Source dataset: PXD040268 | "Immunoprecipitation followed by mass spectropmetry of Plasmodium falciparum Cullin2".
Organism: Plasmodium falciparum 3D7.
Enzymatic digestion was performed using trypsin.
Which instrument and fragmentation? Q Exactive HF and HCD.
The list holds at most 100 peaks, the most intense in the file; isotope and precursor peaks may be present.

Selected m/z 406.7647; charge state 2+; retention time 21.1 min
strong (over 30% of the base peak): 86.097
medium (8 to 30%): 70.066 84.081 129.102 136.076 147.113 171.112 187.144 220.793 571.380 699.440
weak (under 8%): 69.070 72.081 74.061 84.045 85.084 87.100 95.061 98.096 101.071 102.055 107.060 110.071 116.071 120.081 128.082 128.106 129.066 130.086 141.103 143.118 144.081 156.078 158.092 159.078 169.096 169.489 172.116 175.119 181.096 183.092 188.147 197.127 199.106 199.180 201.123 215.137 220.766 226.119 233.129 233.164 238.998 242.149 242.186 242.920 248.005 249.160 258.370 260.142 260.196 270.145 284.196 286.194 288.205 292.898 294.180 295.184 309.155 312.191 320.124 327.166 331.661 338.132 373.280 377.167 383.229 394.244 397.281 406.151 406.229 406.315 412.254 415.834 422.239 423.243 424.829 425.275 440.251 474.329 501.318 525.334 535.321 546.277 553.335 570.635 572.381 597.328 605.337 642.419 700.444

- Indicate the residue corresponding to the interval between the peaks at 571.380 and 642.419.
  For a gap of 71.039, the match is alanine (A), with residue mass 71.037.

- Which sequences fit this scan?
  1. IGAPTIIK (confidence 99%)

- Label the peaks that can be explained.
  imm(L/I) = 86.097, b2 = 171.112, imm(K-NH3) = 84.081, imm(P) = 70.066, y1 = 147.113, y1-H2O = 129.102, y7 = 699.440, int. TI-CO = 187.144, y5 = 571.380, b5-H2O = 422.239, y2 = 260.196, int. PTI = 312.191, y1-NH3 = 130.086, int. PT = 199.106, a2 = 143.118, int. PTI-H2O = 294.180, int. PT-H2O = 181.096, imm(L/I) M+1 = 87.100, b5 = 440.251, y7 M+1 = 700.444, int. GAPT = 327.166, a5 = 412.254, y3 = 373.280, imm(T) = 74.061, y4 = 474.329, y5++ = 286.194, y6 = 642.419, int. PTII = 425.275, b6 = 553.335, int. GA-CO = 101.071, b5-H2O M+1 = 423.243, b3 = 242.149, int. APTI = 383.229, int. TI = 215.137, int. APT = 270.145, int. PTI-H2O M+1 = 295.184, y5 M+1 = 572.381, imm(K-NH3) M+1 = 85.084, b6-H2O = 535.321, int. AP-CO = 141.103, y2-H2O = 242.186, b2 M+1 = 172.116, int. TI-H2O = 197.127, int. TI-CO M+1 = 188.147, int. GAP = 226.119, int. AP = 169.096, int. GA = 129.066

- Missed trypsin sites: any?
  There are none.

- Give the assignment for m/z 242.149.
  The signal at m/z 242.149 corresponds to b3, namely the first 3 residues (IGA), charge 1+.